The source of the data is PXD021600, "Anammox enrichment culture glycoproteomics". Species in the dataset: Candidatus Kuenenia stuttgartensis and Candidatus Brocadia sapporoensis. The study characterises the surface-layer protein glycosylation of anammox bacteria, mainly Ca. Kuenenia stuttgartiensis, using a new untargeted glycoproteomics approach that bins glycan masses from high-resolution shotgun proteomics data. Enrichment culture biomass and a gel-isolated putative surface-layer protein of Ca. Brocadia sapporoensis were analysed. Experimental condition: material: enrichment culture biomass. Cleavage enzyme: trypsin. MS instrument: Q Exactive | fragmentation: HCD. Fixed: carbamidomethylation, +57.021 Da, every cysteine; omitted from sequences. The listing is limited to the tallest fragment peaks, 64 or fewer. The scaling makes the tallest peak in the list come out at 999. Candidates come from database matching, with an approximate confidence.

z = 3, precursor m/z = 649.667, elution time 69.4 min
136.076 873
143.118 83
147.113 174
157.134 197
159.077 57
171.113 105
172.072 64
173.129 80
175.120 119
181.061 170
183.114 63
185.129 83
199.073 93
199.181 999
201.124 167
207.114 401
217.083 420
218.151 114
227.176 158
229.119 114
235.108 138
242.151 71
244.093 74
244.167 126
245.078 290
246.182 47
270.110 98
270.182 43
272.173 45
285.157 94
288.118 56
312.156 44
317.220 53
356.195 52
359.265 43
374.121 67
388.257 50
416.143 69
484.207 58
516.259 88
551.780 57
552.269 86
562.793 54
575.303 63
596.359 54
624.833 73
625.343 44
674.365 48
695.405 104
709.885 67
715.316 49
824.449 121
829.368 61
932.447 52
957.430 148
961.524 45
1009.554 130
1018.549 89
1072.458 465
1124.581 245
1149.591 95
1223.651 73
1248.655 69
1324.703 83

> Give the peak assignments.
y(1) +K (147.113), y(2) +A (218.151), y(3) +V (317.220), y(4) +A (388.257), y(6) +AH (596.359), y(9) +HEV (961.524), y(10) +G (1018.549), y(11) +M (1149.591), y(11)++ (575.303), y(12) +V (1248.655), y(12)++ (624.833), y(13)++ +V (674.365), y(14)++ +A (709.885), b(2) +DE (245.078), b(4) +NG (416.143), y(2)-NH3 (201.124), a(2) (217.083), int(GLA) (242.151), int(AVV) (270.182), int(NGL) (285.157), int(NGLA) (356.195)

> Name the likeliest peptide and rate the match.
DENGLAVVMGHEVAHAVAK
Match confidence: almost certain

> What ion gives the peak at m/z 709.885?
For m/z 709.885, the assignment is y(14)++: the last 14 residues (AVVMGHEVAHAVAK), charge 2+.

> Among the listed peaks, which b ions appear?
b2 and b4.

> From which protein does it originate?
Exported protein (KsCSTR_11460, Q1PYF1, Kuenenia stuttgartiensis), residues 129 to 147; number of other genes with the same peptide: 1.